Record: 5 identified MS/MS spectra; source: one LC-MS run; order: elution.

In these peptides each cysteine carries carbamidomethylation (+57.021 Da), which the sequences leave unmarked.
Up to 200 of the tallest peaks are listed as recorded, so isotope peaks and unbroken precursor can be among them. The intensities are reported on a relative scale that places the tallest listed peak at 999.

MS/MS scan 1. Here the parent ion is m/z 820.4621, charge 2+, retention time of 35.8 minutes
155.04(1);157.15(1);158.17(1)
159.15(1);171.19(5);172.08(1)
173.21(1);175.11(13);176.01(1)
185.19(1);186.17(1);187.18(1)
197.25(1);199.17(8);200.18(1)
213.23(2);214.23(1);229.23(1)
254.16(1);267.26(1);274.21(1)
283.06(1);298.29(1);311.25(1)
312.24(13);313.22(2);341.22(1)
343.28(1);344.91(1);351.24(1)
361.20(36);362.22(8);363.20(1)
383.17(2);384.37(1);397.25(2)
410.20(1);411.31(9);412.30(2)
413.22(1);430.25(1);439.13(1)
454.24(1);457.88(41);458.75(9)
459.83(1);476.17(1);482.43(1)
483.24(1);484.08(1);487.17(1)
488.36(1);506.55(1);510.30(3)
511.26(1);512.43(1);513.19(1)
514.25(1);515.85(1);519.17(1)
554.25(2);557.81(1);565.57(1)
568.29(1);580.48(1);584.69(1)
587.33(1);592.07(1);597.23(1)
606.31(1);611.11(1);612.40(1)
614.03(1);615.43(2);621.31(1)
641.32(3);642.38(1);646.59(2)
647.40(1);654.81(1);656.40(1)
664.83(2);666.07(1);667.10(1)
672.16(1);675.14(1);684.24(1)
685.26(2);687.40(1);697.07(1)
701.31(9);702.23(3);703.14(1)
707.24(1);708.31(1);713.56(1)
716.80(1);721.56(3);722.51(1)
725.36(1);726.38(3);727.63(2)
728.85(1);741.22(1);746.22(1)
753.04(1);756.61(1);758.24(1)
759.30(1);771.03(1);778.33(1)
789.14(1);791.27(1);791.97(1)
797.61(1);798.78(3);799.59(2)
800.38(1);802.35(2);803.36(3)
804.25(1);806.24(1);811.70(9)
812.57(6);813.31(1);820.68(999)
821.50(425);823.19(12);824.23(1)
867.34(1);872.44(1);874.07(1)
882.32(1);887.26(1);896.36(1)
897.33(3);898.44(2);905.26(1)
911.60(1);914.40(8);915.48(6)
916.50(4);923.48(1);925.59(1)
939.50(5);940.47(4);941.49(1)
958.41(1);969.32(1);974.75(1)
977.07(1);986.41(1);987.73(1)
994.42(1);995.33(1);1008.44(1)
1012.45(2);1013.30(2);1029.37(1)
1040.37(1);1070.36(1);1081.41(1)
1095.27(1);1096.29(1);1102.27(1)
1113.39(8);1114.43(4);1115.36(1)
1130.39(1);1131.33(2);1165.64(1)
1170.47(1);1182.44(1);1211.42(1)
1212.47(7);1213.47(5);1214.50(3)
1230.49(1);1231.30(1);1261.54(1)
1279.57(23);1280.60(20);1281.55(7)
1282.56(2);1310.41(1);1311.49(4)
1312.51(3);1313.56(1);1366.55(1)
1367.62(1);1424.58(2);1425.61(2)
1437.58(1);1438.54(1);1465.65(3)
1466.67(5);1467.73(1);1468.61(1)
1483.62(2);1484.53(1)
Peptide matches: {"VVIVVTDGRPQDSVR": 0.99}
Neutral mass: 1638.910 Da
Explained peaks:
m/z 158.17: y(1)-NH3+
m/z 171.19: a(2)+
m/z 175.11: y(1)+
m/z 199.17: b(2)+
m/z 312.24: b(3)+
m/z 343.28: y(3)-H2O+
m/z 361.20: y(3)+
m/z 362.22: y(3)+ 13C
m/z 411.31: b(4)+
m/z 412.30: b(4)+ 13C
m/z 457.88: y(8)++
m/z 476.17: y(4)+
m/z 510.30: b(5)+
m/z 511.26: b(5)+ 13C
m/z 701.31: y(6)+
m/z 702.23: y(6)+ 13C
m/z 726.38: b(7)+
m/z 811.70: prec-H2O++
m/z 896.36: y(8)-H2O+
m/z 914.40: y(8)+
m/z 939.50: b(9)+
m/z 1012.45: y(9)-NH3+
m/z 1013.30: y(9)-NH3+ 13C
m/z 1279.57: b(12)+
m/z 1280.60: b(12)+ 13C
m/z 1465.65: b(14)+

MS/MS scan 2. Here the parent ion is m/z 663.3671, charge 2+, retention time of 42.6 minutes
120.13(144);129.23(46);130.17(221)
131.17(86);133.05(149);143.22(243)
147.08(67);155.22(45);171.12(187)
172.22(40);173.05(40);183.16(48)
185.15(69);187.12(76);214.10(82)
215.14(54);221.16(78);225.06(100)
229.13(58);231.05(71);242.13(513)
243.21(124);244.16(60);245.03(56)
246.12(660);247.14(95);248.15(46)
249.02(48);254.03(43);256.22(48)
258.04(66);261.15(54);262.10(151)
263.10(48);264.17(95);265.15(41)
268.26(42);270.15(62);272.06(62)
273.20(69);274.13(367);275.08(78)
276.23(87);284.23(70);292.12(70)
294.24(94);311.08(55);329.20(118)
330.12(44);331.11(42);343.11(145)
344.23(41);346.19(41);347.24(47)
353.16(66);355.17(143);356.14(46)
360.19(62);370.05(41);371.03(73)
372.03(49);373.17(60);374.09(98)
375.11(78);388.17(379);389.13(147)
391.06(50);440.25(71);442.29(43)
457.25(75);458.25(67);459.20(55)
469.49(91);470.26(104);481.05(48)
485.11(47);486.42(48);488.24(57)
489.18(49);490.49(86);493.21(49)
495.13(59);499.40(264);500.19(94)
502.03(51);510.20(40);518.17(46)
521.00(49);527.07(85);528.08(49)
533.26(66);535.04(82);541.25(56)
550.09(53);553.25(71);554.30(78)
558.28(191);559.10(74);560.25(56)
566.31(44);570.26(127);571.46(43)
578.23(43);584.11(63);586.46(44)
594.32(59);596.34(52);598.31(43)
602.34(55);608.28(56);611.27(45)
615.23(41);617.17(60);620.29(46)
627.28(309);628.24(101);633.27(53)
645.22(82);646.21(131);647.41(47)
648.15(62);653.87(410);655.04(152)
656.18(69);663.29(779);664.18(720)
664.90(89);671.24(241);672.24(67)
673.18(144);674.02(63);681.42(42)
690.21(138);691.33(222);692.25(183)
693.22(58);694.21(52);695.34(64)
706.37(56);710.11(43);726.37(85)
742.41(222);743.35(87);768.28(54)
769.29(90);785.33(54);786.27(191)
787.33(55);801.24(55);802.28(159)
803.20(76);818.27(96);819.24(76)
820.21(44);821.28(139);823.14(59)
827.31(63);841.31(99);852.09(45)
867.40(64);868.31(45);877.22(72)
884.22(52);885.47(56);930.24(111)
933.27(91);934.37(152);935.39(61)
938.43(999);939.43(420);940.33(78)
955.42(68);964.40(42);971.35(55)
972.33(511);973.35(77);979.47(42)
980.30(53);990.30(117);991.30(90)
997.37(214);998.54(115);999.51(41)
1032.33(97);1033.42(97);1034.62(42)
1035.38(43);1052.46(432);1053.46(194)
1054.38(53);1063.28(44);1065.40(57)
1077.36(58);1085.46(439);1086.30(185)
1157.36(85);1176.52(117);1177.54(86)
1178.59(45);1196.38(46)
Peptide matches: {"CLNPVAITNPVK": 0.99}
Neutral mass: 1324.720 Da
Explained peaks:
m/z 133.05: a(1)+
m/z 147.08: y(1)+
m/z 246.12: y(2)+ or a(2)+
m/z 274.13: b(2)+
m/z 343.11: y(3)+
m/z 360.19: a(3)+
m/z 371.03: b(3)-NH3+
m/z 388.17: b(3)+
m/z 485.11: b(4)+
m/z 558.28: y(5)+
m/z 559.10: y(5)+ 13C
m/z 566.31: b(5)-H2O+
m/z 653.87: prec-H2O++
m/z 671.24: y(6)+
m/z 672.24: y(6)+ 13C
m/z 742.41: y(7)+
m/z 743.35: y(7)+ 13C
m/z 768.28: b(7)+
m/z 841.31: y(8)+
m/z 938.43: y(9)+
m/z 939.43: y(9)+ 13C
m/z 1052.46: y(10)+
m/z 1053.46: y(10)+ 13C

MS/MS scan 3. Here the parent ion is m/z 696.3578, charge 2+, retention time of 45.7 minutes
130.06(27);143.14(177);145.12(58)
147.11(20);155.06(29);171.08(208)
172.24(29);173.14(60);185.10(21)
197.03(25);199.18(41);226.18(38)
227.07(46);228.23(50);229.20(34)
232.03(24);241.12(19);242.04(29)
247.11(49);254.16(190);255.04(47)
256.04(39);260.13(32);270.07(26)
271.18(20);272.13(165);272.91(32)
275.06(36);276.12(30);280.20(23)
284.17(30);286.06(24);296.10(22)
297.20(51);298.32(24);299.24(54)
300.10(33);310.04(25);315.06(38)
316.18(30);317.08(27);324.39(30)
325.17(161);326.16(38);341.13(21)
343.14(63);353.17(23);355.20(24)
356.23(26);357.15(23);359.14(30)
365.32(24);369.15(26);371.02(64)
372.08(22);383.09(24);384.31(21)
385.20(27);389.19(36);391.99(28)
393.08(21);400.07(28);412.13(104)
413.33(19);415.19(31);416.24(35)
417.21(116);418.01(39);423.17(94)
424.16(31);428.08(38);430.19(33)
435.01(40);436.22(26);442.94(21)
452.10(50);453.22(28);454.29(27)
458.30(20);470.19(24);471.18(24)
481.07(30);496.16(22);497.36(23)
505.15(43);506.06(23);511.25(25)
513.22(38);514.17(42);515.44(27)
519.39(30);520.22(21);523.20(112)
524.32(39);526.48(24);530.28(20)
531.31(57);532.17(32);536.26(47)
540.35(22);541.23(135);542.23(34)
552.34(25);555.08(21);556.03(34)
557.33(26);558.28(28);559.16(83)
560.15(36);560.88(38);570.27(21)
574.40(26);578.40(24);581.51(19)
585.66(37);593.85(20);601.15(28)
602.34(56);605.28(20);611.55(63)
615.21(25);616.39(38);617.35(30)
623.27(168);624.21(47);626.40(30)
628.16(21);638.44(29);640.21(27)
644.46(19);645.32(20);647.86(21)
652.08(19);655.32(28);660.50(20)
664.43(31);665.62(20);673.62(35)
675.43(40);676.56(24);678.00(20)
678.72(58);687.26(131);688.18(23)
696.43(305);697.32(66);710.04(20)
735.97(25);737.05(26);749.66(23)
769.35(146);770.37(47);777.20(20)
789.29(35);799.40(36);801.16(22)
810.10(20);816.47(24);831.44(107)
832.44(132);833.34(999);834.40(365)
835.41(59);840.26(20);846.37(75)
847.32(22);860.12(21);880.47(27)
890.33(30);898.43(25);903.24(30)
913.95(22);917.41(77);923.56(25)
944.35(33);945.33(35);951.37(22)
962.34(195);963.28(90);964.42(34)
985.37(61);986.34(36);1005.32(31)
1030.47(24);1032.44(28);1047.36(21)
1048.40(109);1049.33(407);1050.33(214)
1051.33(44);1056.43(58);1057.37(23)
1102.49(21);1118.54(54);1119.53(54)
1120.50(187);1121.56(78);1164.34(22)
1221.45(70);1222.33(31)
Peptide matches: {"GLTASEPISIM[Oxidation]EK": 0.99}
Neutral mass: 1390.701 Da
Explained peaks:
m/z 143.14: a(2)+
m/z 147.11: y(1)+
m/z 171.08: b(2)+
m/z 254.16: b(3)-H2O+
m/z 272.13: b(3)+
m/z 325.17: b(4)-H2O+
m/z 343.14: b(4)+
m/z 412.13: b(5)-H2O+
m/z 417.21: y(7)++
m/z 423.17: y(3)+
m/z 424.16: y(3)+ 13C
m/z 430.19: b(5)+
m/z 536.26: y(4)+
m/z 541.23: b(6)-H2O+
m/z 542.23: b(6)-H2O+ 13C
m/z 559.16: b(6)+
m/z 560.15: b(6)+ 13C
m/z 605.28: y(5)-H2O+
m/z 623.27: y(5)+
m/z 624.21: y(5)+ 13C
m/z 687.26: prec-H2O++
m/z 769.35: b(8)+
m/z 770.37: b(8)+ 13C
m/z 833.34: y(7)+
m/z 834.40: y(7)+ 13C
m/z 962.34: y(8)+
m/z 963.28: y(8)+ 13C
m/z 1049.33: y(9)+
m/z 1050.33: y(9)+ 13C
m/z 1102.49: y(10)-H2O+
m/z 1120.50: y(10)+
m/z 1121.56: y(10)+ 13C

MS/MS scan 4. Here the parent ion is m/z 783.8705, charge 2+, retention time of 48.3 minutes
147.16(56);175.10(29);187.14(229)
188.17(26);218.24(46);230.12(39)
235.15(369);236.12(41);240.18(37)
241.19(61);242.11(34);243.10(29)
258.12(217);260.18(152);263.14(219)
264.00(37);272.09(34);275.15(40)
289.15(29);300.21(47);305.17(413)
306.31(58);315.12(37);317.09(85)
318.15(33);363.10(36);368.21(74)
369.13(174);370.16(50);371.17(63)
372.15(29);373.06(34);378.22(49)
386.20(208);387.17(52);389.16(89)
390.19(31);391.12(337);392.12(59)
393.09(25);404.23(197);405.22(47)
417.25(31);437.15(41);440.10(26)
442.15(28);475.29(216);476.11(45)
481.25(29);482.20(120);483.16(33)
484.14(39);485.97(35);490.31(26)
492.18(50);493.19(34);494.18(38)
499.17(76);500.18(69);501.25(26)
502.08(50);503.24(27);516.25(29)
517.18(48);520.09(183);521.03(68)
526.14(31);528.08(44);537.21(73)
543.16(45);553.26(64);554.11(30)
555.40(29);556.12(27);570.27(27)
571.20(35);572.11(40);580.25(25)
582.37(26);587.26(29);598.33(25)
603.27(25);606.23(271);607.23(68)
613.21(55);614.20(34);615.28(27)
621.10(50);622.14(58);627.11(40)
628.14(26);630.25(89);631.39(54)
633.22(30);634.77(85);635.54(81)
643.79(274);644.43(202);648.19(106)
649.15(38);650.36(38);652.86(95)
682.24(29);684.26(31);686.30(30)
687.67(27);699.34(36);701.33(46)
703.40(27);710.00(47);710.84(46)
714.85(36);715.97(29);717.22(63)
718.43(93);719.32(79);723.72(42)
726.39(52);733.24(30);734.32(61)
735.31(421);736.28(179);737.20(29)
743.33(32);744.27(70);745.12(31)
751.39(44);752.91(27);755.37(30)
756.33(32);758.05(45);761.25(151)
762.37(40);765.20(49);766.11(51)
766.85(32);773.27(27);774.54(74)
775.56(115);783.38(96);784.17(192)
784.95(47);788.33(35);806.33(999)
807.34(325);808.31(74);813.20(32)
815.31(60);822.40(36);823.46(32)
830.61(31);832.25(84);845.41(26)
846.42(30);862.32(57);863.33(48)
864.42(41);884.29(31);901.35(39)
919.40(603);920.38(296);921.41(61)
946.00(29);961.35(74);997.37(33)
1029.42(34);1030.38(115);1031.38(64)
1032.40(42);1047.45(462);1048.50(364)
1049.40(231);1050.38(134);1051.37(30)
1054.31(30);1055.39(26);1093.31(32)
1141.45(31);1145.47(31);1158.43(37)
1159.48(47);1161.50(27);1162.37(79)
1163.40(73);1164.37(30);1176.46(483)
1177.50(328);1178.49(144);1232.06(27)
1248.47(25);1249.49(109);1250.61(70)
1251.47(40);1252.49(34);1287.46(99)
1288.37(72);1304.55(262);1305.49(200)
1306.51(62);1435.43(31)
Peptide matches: {"MMQEQLAEMAVSAK": 0.99}
Neutral mass: 1565.726 Da
Explained peaks:
m/z 235.15: a(2)+
m/z 263.14: b(2)+
m/z 305.17: y(3)+
m/z 363.10: a(3)+
m/z 373.06: b(3)-H2O+
m/z 386.20: y(4)-H2O+
m/z 391.12: b(3)+
m/z 392.12: b(3)+ 13C
m/z 404.23: y(4)+
m/z 405.22: y(4)+ 13C
m/z 475.29: y(5)+
m/z 476.11: y(5)+ 13C
m/z 502.08: b(4)-H2O+
m/z 520.09: b(4)+
m/z 521.03: b(4)+ 13C
m/z 606.23: y(6)+
m/z 607.23: y(6)+ 13C
m/z 630.25: b(5)-H2O+
m/z 643.79: y(12)-H2O++
m/z 648.19: b(5)+
m/z 649.15: b(5)+ 13C
m/z 652.86: y(12)++
m/z 718.43: y(13)++
m/z 733.24: a(6)+
m/z 735.31: y(7)+
m/z 736.28: y(7)+ 13C
m/z 743.33: b(6)-H2O+
m/z 744.27: b(6)-NH3+
m/z 745.12: b(6)-NH3+ 13C
m/z 761.25: b(6)+
m/z 762.37: b(6)+ 13C
m/z 788.33: y(8)-H2O+
m/z 806.33: y(8)+
m/z 807.34: y(8)+ 13C
m/z 815.31: b(7)-NH3+
m/z 832.25: b(7)+
m/z 919.40: y(9)+
m/z 920.38: y(9)+ 13C
m/z 961.35: b(8)+
m/z 1030.38: y(10)-NH3+
m/z 1031.38: y(10)-NH3+ 13C
m/z 1047.45: y(10)+
m/z 1048.50: y(10)+ 13C
m/z 1159.48: y(11)-NH3+
m/z 1176.46: y(11)+
m/z 1177.50: y(11)+ 13C
m/z 1304.55: y(12)+
m/z 1305.49: y(12)+ 13C

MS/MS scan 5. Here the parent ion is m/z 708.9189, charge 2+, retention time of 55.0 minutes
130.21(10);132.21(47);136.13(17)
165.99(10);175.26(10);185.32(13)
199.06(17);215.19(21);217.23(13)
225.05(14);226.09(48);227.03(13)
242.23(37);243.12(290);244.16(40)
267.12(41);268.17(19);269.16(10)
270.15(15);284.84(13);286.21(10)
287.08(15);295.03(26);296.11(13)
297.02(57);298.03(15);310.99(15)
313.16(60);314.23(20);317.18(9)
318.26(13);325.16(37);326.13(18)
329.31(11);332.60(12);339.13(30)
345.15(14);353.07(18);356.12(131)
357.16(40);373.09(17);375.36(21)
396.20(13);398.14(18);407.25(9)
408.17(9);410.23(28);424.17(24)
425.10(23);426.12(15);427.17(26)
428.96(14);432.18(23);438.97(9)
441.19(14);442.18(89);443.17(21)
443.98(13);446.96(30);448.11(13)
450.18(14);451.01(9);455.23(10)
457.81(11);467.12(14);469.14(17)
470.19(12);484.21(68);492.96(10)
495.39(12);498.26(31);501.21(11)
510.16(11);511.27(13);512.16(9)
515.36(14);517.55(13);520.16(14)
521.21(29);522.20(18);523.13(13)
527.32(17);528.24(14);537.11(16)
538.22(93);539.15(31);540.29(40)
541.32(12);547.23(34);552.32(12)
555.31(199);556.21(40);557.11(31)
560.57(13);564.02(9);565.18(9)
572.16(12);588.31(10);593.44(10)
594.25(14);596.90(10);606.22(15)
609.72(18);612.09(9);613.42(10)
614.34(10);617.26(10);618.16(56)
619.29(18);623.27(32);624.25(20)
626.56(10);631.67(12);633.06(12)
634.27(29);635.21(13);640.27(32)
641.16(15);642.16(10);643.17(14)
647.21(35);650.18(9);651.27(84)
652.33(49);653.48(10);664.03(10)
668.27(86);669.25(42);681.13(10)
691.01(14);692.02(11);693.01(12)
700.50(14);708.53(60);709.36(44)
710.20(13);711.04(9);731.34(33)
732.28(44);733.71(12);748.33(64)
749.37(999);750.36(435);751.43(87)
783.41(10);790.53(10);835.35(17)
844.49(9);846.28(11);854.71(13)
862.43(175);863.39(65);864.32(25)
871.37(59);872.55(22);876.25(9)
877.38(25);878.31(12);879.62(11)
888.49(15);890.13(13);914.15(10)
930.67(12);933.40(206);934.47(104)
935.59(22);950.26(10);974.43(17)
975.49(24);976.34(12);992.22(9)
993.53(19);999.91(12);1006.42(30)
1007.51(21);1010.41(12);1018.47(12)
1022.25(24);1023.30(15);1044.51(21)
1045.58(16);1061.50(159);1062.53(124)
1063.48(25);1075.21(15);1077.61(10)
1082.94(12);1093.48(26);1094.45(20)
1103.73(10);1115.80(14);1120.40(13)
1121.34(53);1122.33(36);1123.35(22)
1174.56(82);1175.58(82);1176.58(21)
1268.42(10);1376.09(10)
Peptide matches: {"NQLQALPPLPGLR": 0.99}
Neutral mass: 1415.823 Da
Explained peaks:
m/z 226.09: b(2)-NH3+
m/z 243.12: b(2)+
m/z 339.13: b(3)-NH3+
m/z 356.12: b(3)+
m/z 357.16: b(3)+ 13C
m/z 424.17: y(4)-H2O+
m/z 442.18: y(4)+
m/z 443.17: y(4)+ 13C
m/z 484.21: b(4)+
m/z 538.22: b(5)-NH3+ or y(5)-NH3+
m/z 555.31: y(5)+
m/z 556.21: y(5)+ 13C
m/z 634.27: y(6)-H2O+
m/z 635.21: y(6)-H2O+ 13C
m/z 640.27: a(6)+
m/z 651.27: b(6)-NH3+
m/z 668.27: b(6)+
m/z 669.25: b(6)+ 13C
m/z 731.34: y(7)-H2O+
m/z 732.28: y(7)-NH3+
m/z 748.33: b(7)-NH3+
m/z 749.37: y(7)+
m/z 750.36: y(7)+ 13C
m/z 862.43: y(8)+ or b(8)+
m/z 933.40: y(9)+
m/z 934.47: y(9)+ 13C
m/z 975.49: b(9)+
m/z 976.34: b(9)+ 13C
m/z 1061.50: y(10)+
m/z 1062.53: y(10)+ 13C
m/z 1174.56: y(11)+

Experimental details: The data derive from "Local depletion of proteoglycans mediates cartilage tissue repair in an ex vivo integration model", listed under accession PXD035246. The sample is from Sus scrofa domesticus. enzyme=trypsin. Precursors were fragmented using HCD; instrument: Orbitrap Fusion Lumos. Low-resolution MS/MS; allow 0.5 m/z on fragment masses.